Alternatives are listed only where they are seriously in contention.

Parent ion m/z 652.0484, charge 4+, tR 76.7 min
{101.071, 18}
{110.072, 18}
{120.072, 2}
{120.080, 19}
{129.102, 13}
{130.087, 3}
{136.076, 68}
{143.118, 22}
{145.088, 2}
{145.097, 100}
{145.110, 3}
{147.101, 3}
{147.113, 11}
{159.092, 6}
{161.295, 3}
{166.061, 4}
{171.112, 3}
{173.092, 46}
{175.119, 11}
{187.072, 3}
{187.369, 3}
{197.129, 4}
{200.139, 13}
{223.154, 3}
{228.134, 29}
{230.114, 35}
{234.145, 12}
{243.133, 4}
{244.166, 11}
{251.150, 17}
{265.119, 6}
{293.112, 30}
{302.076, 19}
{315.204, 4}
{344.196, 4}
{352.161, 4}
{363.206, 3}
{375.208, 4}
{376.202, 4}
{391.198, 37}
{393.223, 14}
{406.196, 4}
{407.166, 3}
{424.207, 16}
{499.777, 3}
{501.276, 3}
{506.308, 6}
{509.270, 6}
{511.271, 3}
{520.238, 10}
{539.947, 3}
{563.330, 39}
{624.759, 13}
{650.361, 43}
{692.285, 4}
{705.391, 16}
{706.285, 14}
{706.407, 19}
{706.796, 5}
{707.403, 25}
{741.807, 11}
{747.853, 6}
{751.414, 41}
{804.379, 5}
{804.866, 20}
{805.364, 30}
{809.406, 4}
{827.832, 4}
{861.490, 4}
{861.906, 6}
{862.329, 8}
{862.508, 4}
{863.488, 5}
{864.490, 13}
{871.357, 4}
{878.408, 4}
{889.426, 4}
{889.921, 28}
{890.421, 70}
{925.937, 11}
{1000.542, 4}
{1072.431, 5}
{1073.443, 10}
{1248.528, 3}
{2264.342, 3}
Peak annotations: y1+ +R at 175.119 | y3+ +FA at 393.223 | y4+ +L at 506.308 | y5+ +G at 563.330 | y6+ +S at 650.361 | y7+ +T at 751.414 | y7++ at 376.202 | y8+ +L at 864.490 | b2+ +IH at 251.150 | b10++ at 624.759 | b11++ +Y at 706.285 | b12++ +A at 741.807 | b14++ +DG at 827.832 | b15++ +S at 871.357 | a2+ at 223.154 | immonium H at 110.072 | immonium F at 120.080 | immonium Y at 136.076
Ranked matches:
1. IHSTC(+57.02)HYEYGYADGSLTSGLFAR [almost certain]
Calculated monoisotopic mass: 2604.1703 Da
Precursor error: -2.2 ppm
Matched intensity: 30%
Backbone bonds with an ion: 12 of 22
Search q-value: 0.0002
Neutral mass: 2604.164 Da

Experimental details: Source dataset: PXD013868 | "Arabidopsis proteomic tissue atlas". Taxonomy: Arabidopsis thaliana. Experimental condition: strain: Columbia-0; genotype: wild type. Digestion: trypsin. Instrument: Q Exactive HF; fragmentation: HCD.